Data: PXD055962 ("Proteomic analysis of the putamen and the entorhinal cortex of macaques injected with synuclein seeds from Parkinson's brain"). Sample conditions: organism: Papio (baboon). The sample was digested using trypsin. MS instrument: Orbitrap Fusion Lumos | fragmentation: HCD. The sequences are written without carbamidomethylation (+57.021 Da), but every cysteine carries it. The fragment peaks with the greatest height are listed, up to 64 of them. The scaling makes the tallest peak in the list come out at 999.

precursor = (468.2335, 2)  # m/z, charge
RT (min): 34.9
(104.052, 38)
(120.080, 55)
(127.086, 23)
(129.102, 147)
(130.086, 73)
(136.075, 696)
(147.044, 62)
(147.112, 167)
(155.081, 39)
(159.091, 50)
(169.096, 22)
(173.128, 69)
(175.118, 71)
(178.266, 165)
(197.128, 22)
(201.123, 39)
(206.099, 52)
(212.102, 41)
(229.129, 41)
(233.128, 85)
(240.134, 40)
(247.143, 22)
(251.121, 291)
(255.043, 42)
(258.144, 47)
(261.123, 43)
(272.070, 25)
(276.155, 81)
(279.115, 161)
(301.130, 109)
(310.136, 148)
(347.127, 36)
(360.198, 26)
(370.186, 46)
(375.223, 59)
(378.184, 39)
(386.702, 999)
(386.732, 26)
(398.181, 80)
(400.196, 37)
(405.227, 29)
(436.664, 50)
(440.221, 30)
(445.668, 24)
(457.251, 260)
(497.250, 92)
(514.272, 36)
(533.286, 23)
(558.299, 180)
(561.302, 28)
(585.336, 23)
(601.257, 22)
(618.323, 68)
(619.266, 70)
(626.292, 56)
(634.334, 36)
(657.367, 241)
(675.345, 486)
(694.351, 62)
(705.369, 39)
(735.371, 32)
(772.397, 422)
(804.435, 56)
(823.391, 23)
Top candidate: YPGGWVEK
Chance of being right: 0.99
Other possibilities: none
Modifications: none
Molecular formula: C45H62N10O12
Calculated monoisotopic mass: 934.4549 Da
Explained intensity: 59%
Cleavages seen: 7 of 7
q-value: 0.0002
Protein match: Sodium/potassium-transporting ATPase subunit alpha (ATP1A2, A0A2I3LG50)
Location: 951-958
Identified fragments: internal-PG-CO at 127.086, y1-H2O at 129.102, y1-NH3 at 130.086, Imm-Y at 136.075, y1 at 147.112, internal-PG at 155.081, Imm-W at 159.091, internal-PGG at 212.102, a2 at 233.128, y2-H2O at 258.144, b2 at 261.123, y2 at 276.155, internal-GGW at 301.130, y3 at 375.223, y7 2+ at 386.702, internal-PGGW at 398.181, internal-GGWV at 400.196, internal-PGGWV at 497.250, y4 at 561.302, y5 at 618.323, internal-PGGWVE at 626.292, y6 at 675.345, y7 at 772.397